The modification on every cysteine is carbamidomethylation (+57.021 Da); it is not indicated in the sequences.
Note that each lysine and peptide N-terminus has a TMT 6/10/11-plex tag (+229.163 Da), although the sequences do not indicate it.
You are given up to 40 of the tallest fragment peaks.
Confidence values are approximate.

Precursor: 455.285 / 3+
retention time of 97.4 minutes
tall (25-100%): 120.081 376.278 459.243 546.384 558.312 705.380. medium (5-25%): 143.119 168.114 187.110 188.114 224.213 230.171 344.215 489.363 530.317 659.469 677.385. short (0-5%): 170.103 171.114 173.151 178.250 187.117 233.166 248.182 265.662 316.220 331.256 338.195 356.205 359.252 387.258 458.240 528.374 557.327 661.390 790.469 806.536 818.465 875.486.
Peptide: NDVFLGLK
ID confidence: 0.99
Modified residues: only the fixed ones
Formula: C58[13C]8H108N12[15N]2O16
Monoisotopic mass: 1362.8277 Da
Intensity explained: 86%
Backbone bonds with an ion: 7 of 7
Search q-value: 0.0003
Taxon: Desulfitobacterium hafniense
Precursor neutral mass: 1362.833 Da
Residues whose order the peaks leave open: none
Assignments: F immonium = 120.081; int LG-CO = 143.119; int LG = 171.114; cleaved tag = 230.171; a1+ = 316.220; b1+ = 344.215; y1-NH3+ = 359.252; y1+ = 376.278; b2+ = 459.243; y2+ = 489.363; y3-H2O+ = 528.374; a3+ = 530.317; y3+ = 546.384; b3+ = 558.312; y4+ = 659.469; a4+ = 677.385; b4+ = 705.380; a5+ = 790.469; y5+ = 806.536; b5+ = 818.465; b6+ = 875.486

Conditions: Sample organism: Desulfitobacterium hafniense DCB-2. Experimental condition: strain: DCB-2; material: cells; extract: OFF-Gel peptide fraction; fraction: 06. The digestion used trypsin. Measured on Orbitrap Fusion Lumos (HCD).